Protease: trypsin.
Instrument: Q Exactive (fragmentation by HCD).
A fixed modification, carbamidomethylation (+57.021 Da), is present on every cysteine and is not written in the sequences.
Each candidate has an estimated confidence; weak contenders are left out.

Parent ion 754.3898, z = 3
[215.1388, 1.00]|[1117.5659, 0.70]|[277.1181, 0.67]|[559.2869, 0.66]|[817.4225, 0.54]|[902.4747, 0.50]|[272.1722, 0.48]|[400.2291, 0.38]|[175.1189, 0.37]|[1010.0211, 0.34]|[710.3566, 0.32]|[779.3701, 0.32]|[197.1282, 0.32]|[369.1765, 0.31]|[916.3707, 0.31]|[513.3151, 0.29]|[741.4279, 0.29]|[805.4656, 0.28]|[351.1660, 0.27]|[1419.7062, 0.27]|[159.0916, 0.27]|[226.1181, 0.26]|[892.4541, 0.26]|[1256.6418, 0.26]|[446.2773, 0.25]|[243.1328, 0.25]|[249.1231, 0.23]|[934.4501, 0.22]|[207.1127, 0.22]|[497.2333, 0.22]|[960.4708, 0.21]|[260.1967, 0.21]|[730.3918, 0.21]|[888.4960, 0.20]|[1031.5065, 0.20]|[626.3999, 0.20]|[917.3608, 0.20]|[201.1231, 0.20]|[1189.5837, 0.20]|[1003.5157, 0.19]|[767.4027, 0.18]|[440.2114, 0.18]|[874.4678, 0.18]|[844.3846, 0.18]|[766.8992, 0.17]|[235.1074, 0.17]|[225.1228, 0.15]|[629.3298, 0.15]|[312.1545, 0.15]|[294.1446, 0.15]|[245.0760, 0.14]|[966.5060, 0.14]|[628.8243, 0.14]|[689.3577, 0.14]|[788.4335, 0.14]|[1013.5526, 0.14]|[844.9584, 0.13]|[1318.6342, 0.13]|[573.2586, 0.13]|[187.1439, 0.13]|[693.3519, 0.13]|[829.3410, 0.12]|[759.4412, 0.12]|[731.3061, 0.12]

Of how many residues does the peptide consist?
21 residues.

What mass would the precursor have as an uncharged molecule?
2260.148 Da, which is the difference m/z − 1.00728 multiplied by 3.

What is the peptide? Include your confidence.
ELSGAGLTIYGGEHAPYVWIK
Match confidence: almost certain
Other possibilities: none in contention

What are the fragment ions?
[(159.0916, "immonium W"), (215.1388, "a(2)+"), (225.1228, "b(2)-H2O+"), (243.1328, "b(2)+"), (260.1967, "y(2)+"), (312.1545, "b(3)-H2O+"), (369.1765, "b(4)-H2O+"), (440.2114, "b(5)-H2O+"), (446.2773, "y(3)+"), (497.2333, "b(6)-H2O+"), (628.8243, "y(11)++"), (629.3298, "y(11)++ isotope"), (710.3566, "y(12)++"), (766.8992, "y(13)++"), (767.4027, "y(13)++ isotope"), (788.4335, "y(6)-NH3+"), (805.4656, "y(6)+"), (817.4225, "y(14)++"), (902.4747, "y(16)++"), (966.5060, "y(18)++"), (1010.0211, "y(19)++"), (1013.5526, "y(8)+"), (1256.6418, "y(11)+"), (1419.7062, "y(12)+")]

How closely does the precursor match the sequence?
Compared with the calculated m/z (754.3915), the error amounts to -2.3 ppm.